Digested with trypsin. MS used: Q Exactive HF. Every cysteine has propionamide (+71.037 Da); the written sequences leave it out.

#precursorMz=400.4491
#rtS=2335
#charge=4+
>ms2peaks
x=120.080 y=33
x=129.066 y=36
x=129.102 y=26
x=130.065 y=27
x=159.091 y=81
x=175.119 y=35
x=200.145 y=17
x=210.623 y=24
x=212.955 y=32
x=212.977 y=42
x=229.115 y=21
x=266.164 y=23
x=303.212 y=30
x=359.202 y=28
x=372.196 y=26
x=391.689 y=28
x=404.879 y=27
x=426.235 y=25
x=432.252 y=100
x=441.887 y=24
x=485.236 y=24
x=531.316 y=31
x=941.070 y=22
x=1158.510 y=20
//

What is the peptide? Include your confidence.
EQEHMINWVEKR
Assignment confidence: 0.99
Also possible: none found

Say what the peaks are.
175.119 -> y1 | 303.212 -> y2 | 432.252 -> y3 | 531.316 -> y4 | 266.164 -> y4 2+ | 359.202 -> y5 2+ | 404.879 -> y9 3+ | 229.115 -> internal VE | 159.091 -> Imm-W

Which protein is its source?
ATP synthase peripheral stalk subunit b, mitochondrial (ATP5PB, P13619), residues 211 to 222.